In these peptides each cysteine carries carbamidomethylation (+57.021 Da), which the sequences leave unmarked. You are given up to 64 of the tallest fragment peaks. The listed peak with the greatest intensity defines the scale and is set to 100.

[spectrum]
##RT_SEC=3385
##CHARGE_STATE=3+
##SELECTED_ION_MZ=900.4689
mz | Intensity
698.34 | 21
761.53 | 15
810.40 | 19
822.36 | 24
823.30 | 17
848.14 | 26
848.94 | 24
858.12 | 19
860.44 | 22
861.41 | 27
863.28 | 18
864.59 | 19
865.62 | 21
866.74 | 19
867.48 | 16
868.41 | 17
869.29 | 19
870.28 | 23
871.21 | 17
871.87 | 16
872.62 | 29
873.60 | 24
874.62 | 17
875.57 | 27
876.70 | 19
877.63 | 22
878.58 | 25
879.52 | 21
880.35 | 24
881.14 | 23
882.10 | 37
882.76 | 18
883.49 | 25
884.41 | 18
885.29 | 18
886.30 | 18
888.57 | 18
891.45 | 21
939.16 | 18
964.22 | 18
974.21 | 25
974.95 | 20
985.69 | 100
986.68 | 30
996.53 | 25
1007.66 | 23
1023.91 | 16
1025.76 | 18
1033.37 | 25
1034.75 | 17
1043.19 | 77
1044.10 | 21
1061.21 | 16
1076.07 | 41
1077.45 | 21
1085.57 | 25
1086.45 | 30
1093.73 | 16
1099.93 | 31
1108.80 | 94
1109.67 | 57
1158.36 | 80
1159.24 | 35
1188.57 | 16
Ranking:
- GVDIVMDPLGGSDTAKGYHLLKPMGK (0.90)
PTMs: none; Elemental formula: C119H195N31O36S2; Theoretical neutral mass: 2698.3822 Da; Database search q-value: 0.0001; Protein match: Synaptic vesicle membrane protein VAT-1 homolog (Vat1, Q62465); Position in protein: 269-294; Taxon: Mus musculus; Residues the ladder does not order: G1-I4, P8-K26
Annotation: {"985.69": "y19²⁺", "1108.80": "y21²⁺", "1158.36": "y22²⁺", "1043.19": "y20²⁺"}

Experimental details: Sample species: Mus musculus. Sample conditions: material: pulmonary artery smooth muscle cells; treatment: hypoxia. The protease here was trypsin. Mass spectrometer used: Orbitrap Fusion ETD. The fragment scans are low resolution (about ±0.5 m/z).